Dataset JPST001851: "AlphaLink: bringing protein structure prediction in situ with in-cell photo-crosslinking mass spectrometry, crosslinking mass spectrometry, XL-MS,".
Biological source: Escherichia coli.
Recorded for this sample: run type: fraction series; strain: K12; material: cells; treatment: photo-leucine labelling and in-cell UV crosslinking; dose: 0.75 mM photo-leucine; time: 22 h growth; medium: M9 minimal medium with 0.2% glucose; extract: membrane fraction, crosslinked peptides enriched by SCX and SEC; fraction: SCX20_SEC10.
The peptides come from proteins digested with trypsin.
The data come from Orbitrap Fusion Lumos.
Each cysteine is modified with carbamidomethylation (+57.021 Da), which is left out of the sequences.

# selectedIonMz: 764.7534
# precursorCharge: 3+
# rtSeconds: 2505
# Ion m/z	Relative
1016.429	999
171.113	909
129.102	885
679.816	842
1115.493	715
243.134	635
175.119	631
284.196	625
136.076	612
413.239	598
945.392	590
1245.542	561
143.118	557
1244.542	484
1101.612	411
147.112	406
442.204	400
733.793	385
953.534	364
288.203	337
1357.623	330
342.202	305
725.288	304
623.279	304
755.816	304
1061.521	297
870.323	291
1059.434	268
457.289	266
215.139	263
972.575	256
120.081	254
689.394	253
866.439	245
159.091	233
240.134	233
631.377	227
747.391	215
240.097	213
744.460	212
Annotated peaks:
175.119,y1
1101.612,y9
953.534,y18^2+
288.203,y2
972.575,y8
240.134,b2-H2O
631.377,y5
744.460,y6
Peptide: KEEPAAAPAPTKEEVLLTEIR
Est. probability: 90%
Mods: none | Formula: C101H170N26O34 | Calculated mass: 2291.2373 Da | Precursor mass error: +0.5 ppm | Share of listed intensity explained: 16% | Cleavages seen: 7 of 20 | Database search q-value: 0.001 | Taxon: Escherichia coli | Observed mass: 2291.238 Da